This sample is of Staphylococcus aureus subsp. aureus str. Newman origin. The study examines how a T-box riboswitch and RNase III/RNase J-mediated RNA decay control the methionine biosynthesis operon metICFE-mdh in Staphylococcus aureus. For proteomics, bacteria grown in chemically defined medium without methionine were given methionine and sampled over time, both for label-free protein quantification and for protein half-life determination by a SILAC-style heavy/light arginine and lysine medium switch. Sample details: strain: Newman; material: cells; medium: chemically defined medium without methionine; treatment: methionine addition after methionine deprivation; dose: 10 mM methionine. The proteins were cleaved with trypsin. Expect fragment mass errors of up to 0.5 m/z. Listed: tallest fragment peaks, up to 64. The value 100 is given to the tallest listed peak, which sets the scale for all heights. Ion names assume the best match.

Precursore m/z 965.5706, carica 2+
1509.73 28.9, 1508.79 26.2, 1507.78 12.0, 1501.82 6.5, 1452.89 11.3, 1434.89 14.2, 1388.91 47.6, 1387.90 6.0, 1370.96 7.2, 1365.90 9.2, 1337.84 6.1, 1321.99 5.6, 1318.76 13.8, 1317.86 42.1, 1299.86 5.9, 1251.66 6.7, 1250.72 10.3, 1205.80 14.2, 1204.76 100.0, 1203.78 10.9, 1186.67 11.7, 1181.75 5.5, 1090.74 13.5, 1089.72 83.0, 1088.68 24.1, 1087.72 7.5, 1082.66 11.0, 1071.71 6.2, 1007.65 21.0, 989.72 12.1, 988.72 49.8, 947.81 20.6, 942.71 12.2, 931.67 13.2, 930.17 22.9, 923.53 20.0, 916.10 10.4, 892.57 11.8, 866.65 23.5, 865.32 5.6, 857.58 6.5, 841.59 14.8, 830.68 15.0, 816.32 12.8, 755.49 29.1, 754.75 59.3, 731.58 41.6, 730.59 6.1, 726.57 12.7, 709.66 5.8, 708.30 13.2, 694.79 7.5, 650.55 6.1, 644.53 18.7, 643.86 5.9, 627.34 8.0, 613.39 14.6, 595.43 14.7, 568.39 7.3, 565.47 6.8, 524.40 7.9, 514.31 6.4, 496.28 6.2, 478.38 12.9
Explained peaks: 644.53: y5; 731.58: y6; 830.68: y7; 931.67: y8; 988.72: y9; 1089.72: y10; 1204.76: y11; 1317.86: y12; 1388.91: y13; 816.32: y15^2; 866.65: y16^2; 916.10: y17^2; 613.39: b6; 726.57: b7; 841.59: b8; 942.71: b9; 1071.71: y10-18; 1299.86: y12-18; 650.55: y12-18^2; 1370.96: y13-18; 857.58: y16-18^2; 524.40: b5-18; 595.43: b6-18; 1082.66: b11-18; 1181.75: b12-18; 1365.90: b14-18; 514.31: a5; 989.72: y9 isotope; 1090.74: y10 isotope; 1205.80: y11 isotope; 1318.76: y12 isotope
Possible sequences: {"VVTELALDTGTVSPLLK(+8)R(+10)": "99%"}
Elemental formula: C73[13C]12H150N16[15N]6O27; Calculated monoisotopic mass: 1929.1265 Da; Matched intensity: 59%; Bond coverage: 12 of 17; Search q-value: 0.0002; Source protein: HTH-type transcriptional regulator MgrA (mgrA, P0C1S0); Organism: Staphylococcus aureus; Neutral mass: 1929.127 Da; Residues whose order the peaks leave open: E4-L5, P14-R18